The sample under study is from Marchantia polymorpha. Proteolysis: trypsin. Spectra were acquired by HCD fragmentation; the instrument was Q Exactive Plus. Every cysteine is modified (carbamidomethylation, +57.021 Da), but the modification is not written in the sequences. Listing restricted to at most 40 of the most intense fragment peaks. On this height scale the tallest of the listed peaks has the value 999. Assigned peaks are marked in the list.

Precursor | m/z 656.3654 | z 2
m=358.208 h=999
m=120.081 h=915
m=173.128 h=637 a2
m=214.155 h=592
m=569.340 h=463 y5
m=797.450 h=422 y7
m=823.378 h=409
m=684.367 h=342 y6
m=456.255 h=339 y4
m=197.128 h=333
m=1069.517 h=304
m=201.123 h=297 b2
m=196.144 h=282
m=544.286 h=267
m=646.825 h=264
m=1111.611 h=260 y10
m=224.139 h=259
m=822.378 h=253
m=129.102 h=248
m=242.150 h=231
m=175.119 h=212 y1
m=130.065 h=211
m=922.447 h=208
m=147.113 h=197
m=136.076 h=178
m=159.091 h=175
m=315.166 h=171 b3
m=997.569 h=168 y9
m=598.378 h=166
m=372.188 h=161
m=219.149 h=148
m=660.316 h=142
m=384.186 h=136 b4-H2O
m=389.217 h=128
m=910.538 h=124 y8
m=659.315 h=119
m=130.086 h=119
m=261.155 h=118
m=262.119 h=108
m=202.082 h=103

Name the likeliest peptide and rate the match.
SINSLLDLPSPR
P(correct): 0.99
Likely also present: QLFVYDWPGGK [z=2] - 147.11 y1 | 242.15 b2 | 261.16 y3 | 358.21 y4 | 389.22 b3 | 544.29 y5 | 659.32 y6 | 822.38 y7